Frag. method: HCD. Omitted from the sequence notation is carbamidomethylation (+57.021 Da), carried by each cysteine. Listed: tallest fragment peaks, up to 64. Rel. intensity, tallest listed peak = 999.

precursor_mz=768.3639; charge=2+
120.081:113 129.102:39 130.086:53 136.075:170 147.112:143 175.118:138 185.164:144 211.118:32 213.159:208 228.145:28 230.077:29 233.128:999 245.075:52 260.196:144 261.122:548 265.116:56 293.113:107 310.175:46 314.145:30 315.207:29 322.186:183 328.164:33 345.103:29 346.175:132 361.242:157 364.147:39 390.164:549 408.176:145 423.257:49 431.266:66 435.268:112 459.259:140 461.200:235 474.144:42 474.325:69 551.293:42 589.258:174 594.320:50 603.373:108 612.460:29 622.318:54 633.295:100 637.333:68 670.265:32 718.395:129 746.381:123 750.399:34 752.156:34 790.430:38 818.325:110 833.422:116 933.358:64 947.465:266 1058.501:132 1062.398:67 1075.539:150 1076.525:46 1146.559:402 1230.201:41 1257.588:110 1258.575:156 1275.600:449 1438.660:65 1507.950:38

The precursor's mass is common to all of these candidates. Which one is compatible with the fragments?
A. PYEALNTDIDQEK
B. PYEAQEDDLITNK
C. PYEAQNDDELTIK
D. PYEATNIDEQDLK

Answer C: PYEAQNDDELTIK. How many b and y ions does each candidate match? 8 for A, 10 for B, 18 for C and 9 for D.

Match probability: 99%
Annotated peaks:
m/z 147.112: y1
m/z 260.196: y2
m/z 361.242: y3
m/z 474.325: y4
m/z 603.373: y5
m/z 718.395: y6
m/z 833.422: y7
m/z 947.465: y8
m/z 1146.559: y10
m/z 1275.600: y11
m/z 1438.660: y12
m/z 261.122: b2
m/z 390.164: b3
m/z 461.200: b4
m/z 589.258: b5
m/z 818.325: b7
m/z 933.358: b8
m/z 1062.398: b9
m/z 129.102: y1-H2O
m/z 130.086: y1-NH3
m/z 1058.501: y9-NH3
m/z 1257.588: y11-H2O
m/z 1258.575: y11-NH3
m/z 233.128: a2
m/z 230.077: int(ND)
m/z 245.075: int(DE)
m/z 265.116: int(YE-CO)
m/z 293.113: int(YE)
m/z 314.145: int(AQN)
m/z 345.103: int(NDD)
m/z 364.147: int(YEA)
m/z 474.144: int(NDDE)
m/z 136.075: Y immonium